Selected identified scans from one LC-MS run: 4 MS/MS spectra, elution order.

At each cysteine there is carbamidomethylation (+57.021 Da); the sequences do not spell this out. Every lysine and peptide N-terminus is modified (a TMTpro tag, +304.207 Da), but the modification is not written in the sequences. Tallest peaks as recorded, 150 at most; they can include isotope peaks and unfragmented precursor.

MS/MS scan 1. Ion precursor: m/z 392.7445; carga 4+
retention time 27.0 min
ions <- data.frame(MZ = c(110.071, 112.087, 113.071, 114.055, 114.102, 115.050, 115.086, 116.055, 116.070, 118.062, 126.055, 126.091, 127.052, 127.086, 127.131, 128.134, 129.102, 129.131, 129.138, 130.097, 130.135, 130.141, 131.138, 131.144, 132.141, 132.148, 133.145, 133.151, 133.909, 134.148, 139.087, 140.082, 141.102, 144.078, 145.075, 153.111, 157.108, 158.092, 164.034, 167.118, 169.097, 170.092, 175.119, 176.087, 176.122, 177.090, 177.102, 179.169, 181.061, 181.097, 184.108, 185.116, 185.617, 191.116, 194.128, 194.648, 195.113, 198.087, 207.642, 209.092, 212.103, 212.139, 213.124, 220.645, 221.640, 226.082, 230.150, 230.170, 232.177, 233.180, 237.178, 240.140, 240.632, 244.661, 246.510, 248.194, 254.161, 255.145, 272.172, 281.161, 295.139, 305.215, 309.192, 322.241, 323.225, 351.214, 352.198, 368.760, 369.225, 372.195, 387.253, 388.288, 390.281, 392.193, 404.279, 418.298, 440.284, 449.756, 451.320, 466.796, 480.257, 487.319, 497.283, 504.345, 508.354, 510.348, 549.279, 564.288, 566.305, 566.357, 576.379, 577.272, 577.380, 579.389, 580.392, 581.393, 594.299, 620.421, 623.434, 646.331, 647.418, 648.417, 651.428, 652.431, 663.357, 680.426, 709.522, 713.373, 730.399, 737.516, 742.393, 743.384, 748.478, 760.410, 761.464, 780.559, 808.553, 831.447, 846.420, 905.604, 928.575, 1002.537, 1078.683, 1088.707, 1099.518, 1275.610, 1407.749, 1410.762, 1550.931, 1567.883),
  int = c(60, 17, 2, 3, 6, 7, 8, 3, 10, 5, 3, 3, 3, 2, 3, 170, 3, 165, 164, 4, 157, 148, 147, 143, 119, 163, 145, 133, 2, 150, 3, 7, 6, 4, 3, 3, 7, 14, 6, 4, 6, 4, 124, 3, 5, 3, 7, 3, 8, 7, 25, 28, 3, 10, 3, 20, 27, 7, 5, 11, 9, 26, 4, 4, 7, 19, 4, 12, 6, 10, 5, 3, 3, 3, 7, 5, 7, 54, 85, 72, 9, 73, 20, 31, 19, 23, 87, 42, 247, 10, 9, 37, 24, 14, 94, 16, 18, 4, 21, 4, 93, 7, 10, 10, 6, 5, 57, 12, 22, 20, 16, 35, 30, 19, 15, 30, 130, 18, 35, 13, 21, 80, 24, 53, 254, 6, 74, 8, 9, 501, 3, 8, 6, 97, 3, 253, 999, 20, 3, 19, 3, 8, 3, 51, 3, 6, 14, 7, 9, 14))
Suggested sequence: KAPPS[Dehydrated]QPPR
P(correct): 0.90
Formula: C59[13C]14H120N16[15N]4O17; Protein: Contactin-1 (Cntn1, Q63198); Protein positions: 904-912; Species: Rattus norvegicus
Peaks accounted for: 112.087 = imm(R-NH3); 127.131 = tag reporter; 128.134 = tag reporter; 129.131 = tag reporter; 129.138 = tag reporter; 130.135 = tag reporter; 130.141 = tag reporter; 131.138 = tag reporter; 131.144 = tag reporter; 132.141 = tag reporter; 132.148 = tag reporter; 133.145 = tag reporter; 133.151 = tag reporter; 134.148 = tag reporter; 141.102 = AP-CO internal; 157.108 = y1-H2O+; 158.092 = y1-NH3+; 167.118 = PP-CO internal; 169.097 = AP internal; 170.092 = S[Dehydrated]Q-CO internal; 175.119 = y1+; 176.122 = y1+ isotope; 185.116 = y3++; 185.617 = y3++ isotope; 195.113 = PP internal; 198.087 = S[Dehydrated]Q internal; 240.632 = y4-NH3++; 254.161 = y2-H2O+; 255.145 = y2-NH3+; 272.172 = y2+; 295.139 = PS[Dehydrated]Q internal; 305.215 = whole tag; 351.214 = y3-H2O+; 352.198 = y3-NH3+; 369.225 = y3+; 372.195 = y7-NH3++; 392.193 = PPS[Dehydrated]Q internal; 480.257 = y4-NH3+; 497.283 = y4+; 549.279 = y5-NH3+; 566.305 = y5+; 646.331 = y6-NH3+; 663.357 = y6+; 709.522 = a1+; 737.516 = b1+; 742.393 = y7-H2O+; 743.384 = y7-NH3+; 760.410 = y7+; 780.559 = a2+; 808.553 = b2+; 831.447 = y8+; 905.604 = b3+

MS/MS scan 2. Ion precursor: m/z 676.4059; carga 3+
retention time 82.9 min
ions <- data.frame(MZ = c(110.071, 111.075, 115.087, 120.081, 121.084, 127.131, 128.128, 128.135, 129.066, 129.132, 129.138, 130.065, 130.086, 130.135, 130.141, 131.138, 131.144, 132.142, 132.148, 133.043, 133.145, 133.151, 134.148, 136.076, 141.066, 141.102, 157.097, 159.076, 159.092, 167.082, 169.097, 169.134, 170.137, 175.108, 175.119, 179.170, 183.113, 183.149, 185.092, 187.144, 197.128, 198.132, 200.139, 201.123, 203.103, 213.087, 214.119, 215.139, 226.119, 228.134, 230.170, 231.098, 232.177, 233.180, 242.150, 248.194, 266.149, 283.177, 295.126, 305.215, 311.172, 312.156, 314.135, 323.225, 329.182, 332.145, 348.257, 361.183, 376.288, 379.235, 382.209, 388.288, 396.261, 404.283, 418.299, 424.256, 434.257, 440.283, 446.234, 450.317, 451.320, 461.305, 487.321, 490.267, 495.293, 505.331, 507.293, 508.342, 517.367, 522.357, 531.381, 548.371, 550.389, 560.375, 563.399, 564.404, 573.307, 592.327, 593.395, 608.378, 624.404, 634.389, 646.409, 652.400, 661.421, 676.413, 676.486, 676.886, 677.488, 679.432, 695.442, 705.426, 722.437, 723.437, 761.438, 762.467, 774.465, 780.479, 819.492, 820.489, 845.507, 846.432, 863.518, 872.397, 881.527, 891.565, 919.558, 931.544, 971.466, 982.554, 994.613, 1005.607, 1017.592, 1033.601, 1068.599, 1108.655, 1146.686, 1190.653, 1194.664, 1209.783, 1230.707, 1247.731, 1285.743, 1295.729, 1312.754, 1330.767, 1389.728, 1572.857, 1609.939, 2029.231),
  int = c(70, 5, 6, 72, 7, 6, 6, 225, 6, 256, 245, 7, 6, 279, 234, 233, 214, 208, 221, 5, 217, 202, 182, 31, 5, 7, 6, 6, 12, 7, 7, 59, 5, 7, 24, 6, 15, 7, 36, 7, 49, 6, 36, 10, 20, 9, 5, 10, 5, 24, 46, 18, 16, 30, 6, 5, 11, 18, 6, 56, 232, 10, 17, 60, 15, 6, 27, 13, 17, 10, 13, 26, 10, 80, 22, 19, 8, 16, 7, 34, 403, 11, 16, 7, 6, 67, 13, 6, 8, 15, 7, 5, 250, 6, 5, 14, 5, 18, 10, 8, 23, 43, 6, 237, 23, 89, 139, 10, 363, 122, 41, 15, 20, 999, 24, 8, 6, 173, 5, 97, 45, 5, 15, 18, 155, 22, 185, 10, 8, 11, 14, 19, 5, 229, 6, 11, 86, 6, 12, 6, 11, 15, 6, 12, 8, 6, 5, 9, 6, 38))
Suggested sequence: VTFAPVNITTEVK
P(correct): 0.99
Formula: C81[13C]14H157N17[15N]4O26
Peaks accounted for: 120.081 = imm(F); 121.084 = imm(F) isotope; 127.131 = tag reporter; 128.128 = tag reporter; 128.135 = tag reporter; 129.132 = tag reporter; 129.138 = tag reporter; 130.135 = tag reporter; 130.141 = tag reporter; 131.138 = tag reporter; 131.144 = tag reporter; 132.142 = tag reporter; 132.148 = tag reporter; 133.145 = tag reporter; 133.151 = tag reporter; 134.148 = tag reporter; 141.102 = AP-CO internal; 169.097 = AP internal; 169.134 = PV-CO internal; 170.137 = PV-CO internal isotope; 175.108 = TT-CO internal; 185.092 = TT-H2O internal; 187.144 = IT-CO internal; 197.128 = PV internal; 198.132 = PV internal isotope; 200.139 = NI-CO internal; 203.103 = TT internal; 213.087 = TE-H2O internal; 214.119 = VN internal; 215.139 = IT internal; 228.134 = NI internal; 231.098 = TE internal; 305.215 = whole tag; 311.172 = PVN internal; 314.135 = TTE-H2O internal; 329.182 = NIT internal; 332.145 = TTE internal; 376.288 = a1+; 382.209 = APVN internal; 404.283 = b1+; 424.256 = PVNI internal; 451.320 = y1+; 487.321 = b2-H2O+; 505.331 = b2+; 550.389 = y2+; 624.404 = a3+; 634.389 = b3-H2O+; 652.400 = b3+; 661.421 = y3-H2O+; 679.432 = y3+; 695.442 = a4+; 705.426 = b4-H2O+; 723.437 = b4+; 762.467 = y4-H2O+; 780.479 = y4+; 820.489 = b5+; 863.518 = y5-H2O+; 881.527 = y5+; 891.565 = a6+; 919.558 = b6+; 994.613 = y6+; 1005.607 = a7+; 1033.601 = b7+; 1108.655 = y7+; 1146.686 = b8+; 1230.707 = b9-NH3+; 1247.731 = b9+; 1330.767 = b10-H2O+

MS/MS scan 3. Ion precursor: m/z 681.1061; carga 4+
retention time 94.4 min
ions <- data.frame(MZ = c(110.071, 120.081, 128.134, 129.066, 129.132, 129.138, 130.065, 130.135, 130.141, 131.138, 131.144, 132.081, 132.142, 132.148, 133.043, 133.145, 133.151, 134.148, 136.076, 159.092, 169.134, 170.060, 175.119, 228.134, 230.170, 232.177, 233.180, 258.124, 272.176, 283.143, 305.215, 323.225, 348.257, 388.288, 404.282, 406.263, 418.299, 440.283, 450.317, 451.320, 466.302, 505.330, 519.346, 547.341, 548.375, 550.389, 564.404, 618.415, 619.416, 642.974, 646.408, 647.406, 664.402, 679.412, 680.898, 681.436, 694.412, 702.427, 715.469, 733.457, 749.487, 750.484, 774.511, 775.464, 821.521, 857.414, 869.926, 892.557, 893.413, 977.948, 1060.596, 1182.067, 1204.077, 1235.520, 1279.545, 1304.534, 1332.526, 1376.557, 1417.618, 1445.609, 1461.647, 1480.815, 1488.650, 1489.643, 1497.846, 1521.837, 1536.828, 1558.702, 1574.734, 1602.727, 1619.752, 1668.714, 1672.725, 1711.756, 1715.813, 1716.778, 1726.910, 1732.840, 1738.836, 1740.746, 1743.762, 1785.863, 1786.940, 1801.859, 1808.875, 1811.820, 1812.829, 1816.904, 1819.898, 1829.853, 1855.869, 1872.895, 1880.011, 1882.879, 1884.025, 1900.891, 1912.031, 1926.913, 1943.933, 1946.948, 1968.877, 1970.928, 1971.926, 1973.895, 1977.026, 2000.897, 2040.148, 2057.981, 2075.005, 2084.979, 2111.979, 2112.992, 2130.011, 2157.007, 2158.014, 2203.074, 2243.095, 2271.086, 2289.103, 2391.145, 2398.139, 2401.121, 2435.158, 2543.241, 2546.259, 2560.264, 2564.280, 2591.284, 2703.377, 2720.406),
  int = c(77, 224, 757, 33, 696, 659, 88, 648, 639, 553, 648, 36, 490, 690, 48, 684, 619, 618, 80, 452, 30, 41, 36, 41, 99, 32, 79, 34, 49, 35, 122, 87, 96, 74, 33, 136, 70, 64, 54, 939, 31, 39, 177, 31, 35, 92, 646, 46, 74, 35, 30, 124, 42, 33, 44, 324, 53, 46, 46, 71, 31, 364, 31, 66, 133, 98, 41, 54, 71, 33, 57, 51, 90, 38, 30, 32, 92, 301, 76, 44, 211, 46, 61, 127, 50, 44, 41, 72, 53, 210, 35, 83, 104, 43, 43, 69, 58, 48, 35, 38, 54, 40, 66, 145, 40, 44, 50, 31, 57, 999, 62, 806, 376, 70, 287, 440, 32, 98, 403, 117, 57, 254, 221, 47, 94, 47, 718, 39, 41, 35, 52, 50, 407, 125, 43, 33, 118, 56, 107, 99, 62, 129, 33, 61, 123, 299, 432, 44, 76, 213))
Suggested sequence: TIQQCCENILLNAAWLK and a calcium ion in place of two protons (+37.947 Da), position not fixed by the fragments
P(correct): 0.90
Protein: Aminopeptidase (Npepps, F1M9V7); Protein positions: 884-900; Species: Rattus norvegicus
Peaks accounted for: 128.134 = tag reporter; 129.132 = tag reporter; 129.138 = tag reporter; 130.135 = tag reporter; 130.141 = tag reporter; 131.138 = tag reporter; 131.144 = tag reporter; 132.142 = tag reporter; 132.148 = tag reporter; 133.043 = imm(C(cam)); 133.145 = tag reporter; 133.151 = tag reporter; 134.148 = tag reporter; 159.092 = imm(W); 305.215 = whole tag; 406.263 = b1+; 451.320 = y1+; 519.346 = b2+; 564.404 = y2+; 619.416 = a3+; 647.406 = b3+; 733.457 = y3-NH3+; 750.484 = y3+; 775.464 = b4+; 821.521 = y4+; 892.557 = y5+; 1376.557 = b8+; 1461.647 = a9+; 1489.643 = b9+; 1574.734 = a10+; 1602.727 = b10+; 1715.813 = b11+; 1801.859 = a12+; 1829.853 = b12+; 1872.895 = a13+; 1882.879 = b13-H2O+; 1900.891 = b13+; 1946.948 = y13+; 2057.981 = y14-NH3+; 2075.005 = y14+; 2203.074 = y15+; 2243.095 = a16+; 2271.086 = b16+

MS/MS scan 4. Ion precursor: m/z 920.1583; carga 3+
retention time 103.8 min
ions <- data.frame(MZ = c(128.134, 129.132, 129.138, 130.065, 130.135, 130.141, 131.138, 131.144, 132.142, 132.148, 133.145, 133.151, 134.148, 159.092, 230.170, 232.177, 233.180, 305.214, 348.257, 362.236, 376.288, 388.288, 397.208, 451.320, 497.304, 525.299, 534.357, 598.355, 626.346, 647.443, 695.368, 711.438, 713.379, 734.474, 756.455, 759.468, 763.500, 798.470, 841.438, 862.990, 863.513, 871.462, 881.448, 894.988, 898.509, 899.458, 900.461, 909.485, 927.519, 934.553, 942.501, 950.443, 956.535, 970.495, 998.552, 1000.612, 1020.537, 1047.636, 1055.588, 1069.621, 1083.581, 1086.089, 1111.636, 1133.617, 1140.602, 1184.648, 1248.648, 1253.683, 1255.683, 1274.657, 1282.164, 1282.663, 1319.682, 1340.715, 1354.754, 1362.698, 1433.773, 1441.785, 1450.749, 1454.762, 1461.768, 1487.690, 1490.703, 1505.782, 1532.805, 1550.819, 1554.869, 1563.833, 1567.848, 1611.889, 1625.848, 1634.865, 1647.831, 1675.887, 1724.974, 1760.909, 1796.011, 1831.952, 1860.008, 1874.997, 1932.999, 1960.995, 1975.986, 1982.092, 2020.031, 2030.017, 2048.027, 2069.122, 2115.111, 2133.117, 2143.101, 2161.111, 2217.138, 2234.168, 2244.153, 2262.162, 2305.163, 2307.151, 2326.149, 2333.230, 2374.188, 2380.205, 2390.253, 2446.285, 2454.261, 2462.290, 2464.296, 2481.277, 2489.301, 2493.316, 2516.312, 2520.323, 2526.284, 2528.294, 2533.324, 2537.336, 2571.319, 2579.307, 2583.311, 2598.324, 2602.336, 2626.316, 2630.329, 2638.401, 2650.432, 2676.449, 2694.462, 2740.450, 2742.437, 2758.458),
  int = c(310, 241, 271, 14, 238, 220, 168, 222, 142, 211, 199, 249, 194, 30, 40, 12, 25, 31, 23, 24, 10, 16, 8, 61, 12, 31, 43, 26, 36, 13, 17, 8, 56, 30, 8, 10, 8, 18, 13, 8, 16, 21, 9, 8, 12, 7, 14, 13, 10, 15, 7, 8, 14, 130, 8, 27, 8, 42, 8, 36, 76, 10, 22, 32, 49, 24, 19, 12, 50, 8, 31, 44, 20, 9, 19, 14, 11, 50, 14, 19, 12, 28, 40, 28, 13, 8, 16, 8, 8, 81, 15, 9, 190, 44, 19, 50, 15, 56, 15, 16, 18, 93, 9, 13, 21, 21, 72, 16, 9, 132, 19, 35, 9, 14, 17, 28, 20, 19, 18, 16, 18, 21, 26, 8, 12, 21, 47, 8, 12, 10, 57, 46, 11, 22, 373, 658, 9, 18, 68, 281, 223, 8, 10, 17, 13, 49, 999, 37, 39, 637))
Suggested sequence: GYTSWAIGLSVADLAESIM[Oxidation]K with a sodium ion in place of a proton (+21.982 Da) (unlocalised)
P(correct): 0.90
Peaks accounted for: 128.134 = tag reporter; 129.132 = tag reporter; 129.138 = tag reporter; 130.135 = tag reporter; 130.141 = tag reporter; 131.138 = tag reporter; 131.144 = tag reporter; 132.142 = tag reporter; 132.148 = tag reporter; 133.145 = tag reporter; 133.151 = tag reporter; 134.148 = tag reporter; 159.092 = imm(W); 305.214 = whole tag; 362.236 = b1+; 451.320 = y1+; 497.304 = a2+; 525.299 = b2+; 534.357 = y2-CH4SO+; 598.355 = y2+; 626.346 = b3+; 647.443 = y3-CH4SO+; 695.368 = b4-H2O+; 711.438 = y3+; 713.379 = b4+; 734.474 = y4-CH4SO+; 798.470 = y4+; 862.990 = y14-CH4SO++; 863.513 = y5-CH4SO+; 871.462 = a5+; 881.448 = b5-H2O+; 894.988 = y14++; 899.458 = b5+; 927.519 = y5+; 934.553 = y6-CH4SO+; 942.501 = a6+; 970.495 = b6+; 998.552 = y6+; 1047.636 = y7-CH4SO+; 1055.588 = a7+; 1083.581 = b7+; 1111.636 = y7+; 1140.602 = b8+; 1184.648 = y8-CH4SO+; 1248.648 = y8+; 1253.683 = b9+; 1255.683 = y9-CH4SO+; 1319.682 = y9+; 1340.715 = b10+; 1354.754 = y10-CH4SO+; 1441.785 = y11-CH4SO+; 1505.782 = y11+; 1554.869 = y12-CH4SO+; 1611.889 = y13-CH4SO+; 1647.831 = b13+; 1675.887 = y13+; 1724.974 = y14-CH4SO+; 1760.909 = b14+; 1796.011 = y15-CH4SO+; 1831.952 = b15+; 1860.008 = y15+; 1932.999 = a16+; 1960.995 = b16+; 1982.092 = y16-CH4SO+; 2020.031 = a17+; 2030.017 = b17-H2O+; 2048.027 = b17+; 2069.122 = y17-CH4SO+; 2115.111 = y17-H2O+; 2133.117 = y17+; 2143.101 = b18-H2O+; 2161.111 = b18+; 2217.138 = y18-NH3+; 2234.168 = y18+; 2244.153 = b19-CH4SO+; 2333.230 = y19-CH4SO+; 2380.205 = y19-NH3+; 2758.458 = p+

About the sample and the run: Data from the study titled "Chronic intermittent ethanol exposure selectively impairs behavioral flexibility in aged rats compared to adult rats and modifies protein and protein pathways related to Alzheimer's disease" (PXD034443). Origin (species): Rattus norvegicus. Protein cleavage by trypsin. Acquired on Q Exactive HF.